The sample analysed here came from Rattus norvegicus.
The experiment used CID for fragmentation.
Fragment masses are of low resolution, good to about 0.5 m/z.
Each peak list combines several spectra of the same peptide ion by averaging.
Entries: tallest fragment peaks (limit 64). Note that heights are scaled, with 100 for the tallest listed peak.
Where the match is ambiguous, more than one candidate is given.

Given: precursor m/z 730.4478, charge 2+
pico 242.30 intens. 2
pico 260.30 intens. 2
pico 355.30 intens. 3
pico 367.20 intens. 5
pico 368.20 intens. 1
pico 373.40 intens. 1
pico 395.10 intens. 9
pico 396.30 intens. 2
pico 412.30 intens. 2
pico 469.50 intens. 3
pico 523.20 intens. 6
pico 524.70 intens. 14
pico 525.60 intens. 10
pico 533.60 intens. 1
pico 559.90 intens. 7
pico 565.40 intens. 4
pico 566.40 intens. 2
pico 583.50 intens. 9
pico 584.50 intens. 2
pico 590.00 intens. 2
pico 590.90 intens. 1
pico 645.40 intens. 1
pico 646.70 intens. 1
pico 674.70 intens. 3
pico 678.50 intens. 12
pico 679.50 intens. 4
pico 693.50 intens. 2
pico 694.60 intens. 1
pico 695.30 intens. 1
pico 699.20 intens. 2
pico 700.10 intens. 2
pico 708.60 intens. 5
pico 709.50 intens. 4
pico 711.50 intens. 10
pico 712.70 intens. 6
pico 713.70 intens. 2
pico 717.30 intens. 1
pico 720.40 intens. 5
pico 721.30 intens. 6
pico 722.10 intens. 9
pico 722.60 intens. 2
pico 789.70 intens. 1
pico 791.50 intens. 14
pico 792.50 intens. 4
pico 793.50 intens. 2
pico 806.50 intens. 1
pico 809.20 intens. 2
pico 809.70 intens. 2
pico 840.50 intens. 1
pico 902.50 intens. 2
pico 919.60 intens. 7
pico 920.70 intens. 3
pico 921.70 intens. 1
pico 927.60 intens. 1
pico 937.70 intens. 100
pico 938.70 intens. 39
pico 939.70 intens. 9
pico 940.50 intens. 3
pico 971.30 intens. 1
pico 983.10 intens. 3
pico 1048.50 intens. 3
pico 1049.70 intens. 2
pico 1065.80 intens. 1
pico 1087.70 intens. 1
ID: Q(-17.03)GLLQPEKPLLLK
Confidence: very high
Modifications: cyclisation to pyroglutamate on Q1
Molecular formula: C69H118N16O18
Monoisotopic mass: 1458.8810 Da
From protein: Cytochrome P450 3A9 (Cyp3a9, P51538)
Protein positions: 480-492
Order taken from the database: Q1-L3, P6-E7, P9-L11, L12-K13
Explained peaks: 242.30 = y2-H2O, 260.30 = y2, 355.30 = y3-H2O, 367.20 = a4, 395.10 = b4, 396.30 = b4 13C, 523.20 = b5, 565.40 = y5-H2O, 583.50 = y5, 584.50 = y5 13C, 590.00 = y10++, 711.50 = y6, 919.60 = y8-H2O, 937.70 = y8, 938.70 = y8 13C, 1048.50 = y9-NH3, 1049.70 = y9-NH3 13C